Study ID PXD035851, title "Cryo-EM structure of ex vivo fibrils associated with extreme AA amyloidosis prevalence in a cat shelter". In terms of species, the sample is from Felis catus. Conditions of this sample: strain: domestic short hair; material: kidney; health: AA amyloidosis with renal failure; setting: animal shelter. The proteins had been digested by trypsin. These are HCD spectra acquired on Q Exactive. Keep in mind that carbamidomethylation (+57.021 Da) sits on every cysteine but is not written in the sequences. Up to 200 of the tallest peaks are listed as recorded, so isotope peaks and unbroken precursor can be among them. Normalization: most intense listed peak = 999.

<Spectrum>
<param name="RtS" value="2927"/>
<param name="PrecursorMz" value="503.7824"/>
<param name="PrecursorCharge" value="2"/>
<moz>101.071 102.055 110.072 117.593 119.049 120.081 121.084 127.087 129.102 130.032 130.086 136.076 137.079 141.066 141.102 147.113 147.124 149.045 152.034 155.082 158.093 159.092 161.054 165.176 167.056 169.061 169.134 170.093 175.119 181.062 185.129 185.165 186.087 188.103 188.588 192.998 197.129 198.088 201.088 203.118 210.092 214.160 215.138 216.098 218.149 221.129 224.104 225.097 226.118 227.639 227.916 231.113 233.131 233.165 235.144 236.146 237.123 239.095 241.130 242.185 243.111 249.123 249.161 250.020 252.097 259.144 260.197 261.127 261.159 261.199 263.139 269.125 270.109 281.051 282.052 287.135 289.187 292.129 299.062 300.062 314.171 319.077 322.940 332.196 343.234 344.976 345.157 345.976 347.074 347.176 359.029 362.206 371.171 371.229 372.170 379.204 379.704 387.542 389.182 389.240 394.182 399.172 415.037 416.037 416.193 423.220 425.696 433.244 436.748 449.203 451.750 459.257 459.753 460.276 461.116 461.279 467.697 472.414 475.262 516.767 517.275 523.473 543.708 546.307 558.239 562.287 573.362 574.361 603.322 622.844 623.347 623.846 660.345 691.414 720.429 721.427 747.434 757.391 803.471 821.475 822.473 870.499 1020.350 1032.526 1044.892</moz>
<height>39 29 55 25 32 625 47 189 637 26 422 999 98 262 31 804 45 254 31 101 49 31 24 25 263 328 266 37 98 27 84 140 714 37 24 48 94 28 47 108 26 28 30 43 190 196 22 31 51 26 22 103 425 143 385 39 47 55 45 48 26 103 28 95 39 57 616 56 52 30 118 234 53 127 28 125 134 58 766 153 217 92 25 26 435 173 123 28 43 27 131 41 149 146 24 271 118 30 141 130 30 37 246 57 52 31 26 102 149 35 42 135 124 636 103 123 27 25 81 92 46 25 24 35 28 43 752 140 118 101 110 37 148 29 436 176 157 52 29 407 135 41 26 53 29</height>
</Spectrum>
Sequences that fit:
1) ANTFIAELK (prob. 99%)
Formula: C46H75N11O14 | Calculated monoisotopic mass: 1005.5495 Da | Error: +0.7 ppm | Intensity explained: 43% | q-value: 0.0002 | Source protein: Malate dehydrogenase, mitochondrial (MDH2, K0J107) | Residues: 177-185 | Species: Felis catus | Measured neutral mass: 1005.550 Da | Order not fixed by the main ion series: A1-N2
Identified fragments:
mz,ion
102.055,imm(E)
120.081,imm(F)
121.084,imm(F) iso1
129.102,y1-H2O
130.086,y1-NH3
147.113,y1
158.093,a2
169.061,b2-NH3
186.087,b2
242.185,y2-H2O
260.197,y2
261.199,y2 iso1
269.125,b3-H2O
270.109,b3-NH3
287.135,b3
314.171,internal IAE
332.196,internal FIA
362.206,internal TFI
371.229,y3-H2O
389.240,y3
416.193,b4-H2O
433.244,internal TFIA
459.257,y8-H2O++
459.753,y8-NH3++
460.276,y4
461.279,y4 iso1
573.362,y5
574.361,y5 iso1
720.429,y6
721.427,y6 iso1
803.471,y7-H2O
821.475,y7
822.473,y7 iso1